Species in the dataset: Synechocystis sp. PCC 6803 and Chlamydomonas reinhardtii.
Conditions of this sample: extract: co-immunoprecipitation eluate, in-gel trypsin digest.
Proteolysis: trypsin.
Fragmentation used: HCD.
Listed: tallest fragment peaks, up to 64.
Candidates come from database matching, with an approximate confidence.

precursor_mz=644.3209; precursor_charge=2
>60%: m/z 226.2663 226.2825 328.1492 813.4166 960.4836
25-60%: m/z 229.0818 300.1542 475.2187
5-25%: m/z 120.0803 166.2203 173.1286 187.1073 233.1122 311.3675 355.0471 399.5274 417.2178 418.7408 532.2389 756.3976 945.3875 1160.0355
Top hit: [+42.0106]-ADVFGLPEAGNR
Confidence: 0.90
Mods: acetylation on the N-terminus
Chemical formula: C56H86N16O19
Calculated mass: 1286.6255 Da
Matched intensity: 61%
Bond coverage: 5 of 11
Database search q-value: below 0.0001
Peak annotations: imm(F) 120.0803 | b2 229.0818 | a3 300.1542 | b3 328.1492 | y4 417.2178 | b4 475.2187 | b5 532.2389 | y7 756.3976 | y8 813.4166 | y9 960.4836